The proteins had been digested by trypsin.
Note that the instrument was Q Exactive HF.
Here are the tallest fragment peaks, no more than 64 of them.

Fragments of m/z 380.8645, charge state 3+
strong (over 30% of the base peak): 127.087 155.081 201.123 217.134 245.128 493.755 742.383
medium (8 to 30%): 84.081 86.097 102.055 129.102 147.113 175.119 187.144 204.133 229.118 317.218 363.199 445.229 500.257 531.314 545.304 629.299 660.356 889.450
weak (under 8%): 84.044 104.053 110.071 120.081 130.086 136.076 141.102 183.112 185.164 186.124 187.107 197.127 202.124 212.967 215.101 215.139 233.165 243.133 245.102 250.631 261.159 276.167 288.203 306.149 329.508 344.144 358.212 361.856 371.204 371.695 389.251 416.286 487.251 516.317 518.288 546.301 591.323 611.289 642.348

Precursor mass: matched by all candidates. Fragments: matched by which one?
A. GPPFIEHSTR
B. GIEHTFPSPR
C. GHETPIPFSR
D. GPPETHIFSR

A, that is, GPPFIEHSTR. b and y ions matched in the spectrum: 12 for A, 1 for B, 1 for C and 5 for D.

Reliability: very high
Ions assigned: imm(E-H2O) at 84.04, imm(L/I) at 86.10, imm(E) at 102.06, imm(H) at 110.07, imm(F) at 120.08, a2 at 127.09, b2 at 155.08, y1 at 175.12, internal IE-CO at 215.14, internal PF-CO at 217.13, internal FI-CO at 233.17, internal IE at 243.13, internal PF at 245.13, y4(2+) at 250.63, internal FI at 261.16, y2 at 276.17, y5-H2O(2+) at 306.15, y8(3+) at 329.51, internal PFI at 358.21, y9(3+) at 361.86, y3 at 363.20, y6(2+) at 371.70, y7(2+) at 445.23, internal PFIE at 487.25, y8(2+) at 493.76, y4 at 500.26, y5-H2O at 611.29, y5 at 629.30, y6 at 742.38, y7 at 889.45
Probable second peptide in the scan: VEDVLGK/2 at m/z 380.22, with y1 at 147.11, y2 at 204.13, b2 at 229.12, y3 at 317.22, b3 at 344.14, y4 at 416.29, y5 at 531.31, y6 at 660.36